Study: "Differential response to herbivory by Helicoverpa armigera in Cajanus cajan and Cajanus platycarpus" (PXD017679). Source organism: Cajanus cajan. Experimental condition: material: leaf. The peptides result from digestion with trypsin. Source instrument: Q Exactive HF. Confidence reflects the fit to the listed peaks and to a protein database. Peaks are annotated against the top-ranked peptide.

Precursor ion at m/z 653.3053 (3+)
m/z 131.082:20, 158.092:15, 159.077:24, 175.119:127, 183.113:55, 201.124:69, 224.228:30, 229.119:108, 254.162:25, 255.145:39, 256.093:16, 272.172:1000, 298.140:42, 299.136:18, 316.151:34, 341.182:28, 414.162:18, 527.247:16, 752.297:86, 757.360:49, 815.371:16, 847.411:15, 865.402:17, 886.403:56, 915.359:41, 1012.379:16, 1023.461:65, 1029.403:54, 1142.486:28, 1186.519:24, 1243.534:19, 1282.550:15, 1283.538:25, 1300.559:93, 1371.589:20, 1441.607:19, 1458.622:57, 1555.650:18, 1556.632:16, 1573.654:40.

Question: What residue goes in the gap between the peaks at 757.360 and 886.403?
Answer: With a residue mass of 129.043, glutamate (E) matches the gap of 129.043.

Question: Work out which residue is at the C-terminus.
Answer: Arginine, written R.

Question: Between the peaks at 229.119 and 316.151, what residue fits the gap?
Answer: The spacing comes out at 87.032. That corresponds to serine (S), residue mass 87.032.

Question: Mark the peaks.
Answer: 175.119 -> y1 +R, 272.172 -> y2 +P, 757.360 -> y7, 886.403 -> y8 +E, 1023.461 -> y9 +H, 1186.519 -> y10 +Y, 1300.559 -> y11 +N, 865.402 -> y16²⁺, 229.119 -> b2 +ID, 316.151 -> b3 +S, 158.092 -> y1-NH3, 254.162 -> y2-H2O, 255.145 -> y2-NH3, 1282.550 -> y11-H2O, 1283.538 -> y11-NH3, 298.140 -> b3-H2O, 527.247 -> b6-H2O, 201.124 -> a2, 131.082 -> internal-SA-CO, 159.077 -> internal-SA

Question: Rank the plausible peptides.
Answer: IDSAGTINYHEGNQADPR
P(correct): 99%

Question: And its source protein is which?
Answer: acid phosphatase (KK1_022297, A0A151TNN4), residues 104 to 121.

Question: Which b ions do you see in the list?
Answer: b2 and b3.